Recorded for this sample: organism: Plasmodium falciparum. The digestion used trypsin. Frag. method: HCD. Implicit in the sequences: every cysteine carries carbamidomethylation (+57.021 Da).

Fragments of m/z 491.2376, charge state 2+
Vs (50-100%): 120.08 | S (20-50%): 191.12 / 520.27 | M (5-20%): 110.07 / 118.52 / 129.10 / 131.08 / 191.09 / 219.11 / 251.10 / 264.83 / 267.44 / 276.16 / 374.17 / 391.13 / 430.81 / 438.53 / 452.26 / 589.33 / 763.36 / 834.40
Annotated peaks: 276.16 y2 +EK; 520.27 y4 +PF; 763.36 y6 +EN; 834.40 y7 +A; 219.11 b2 +FA; 129.10 y1-H2O; 191.12 a2; 374.17 internal PFE; 120.08 imm F
First choice: FAENPFEK
Estimated probability: 0.99
Chemical formula: C46H64N10O14
Calculated mass: 980.4603 Da
Precursor mass error: +0.3 ppm
Explained intensity: 65%
Backbone bonds with an ion: 4 of 7
Precursor neutral mass: 980.461 Da
Residues the ladder does not order: E3-N4, P5-F6, E7-K8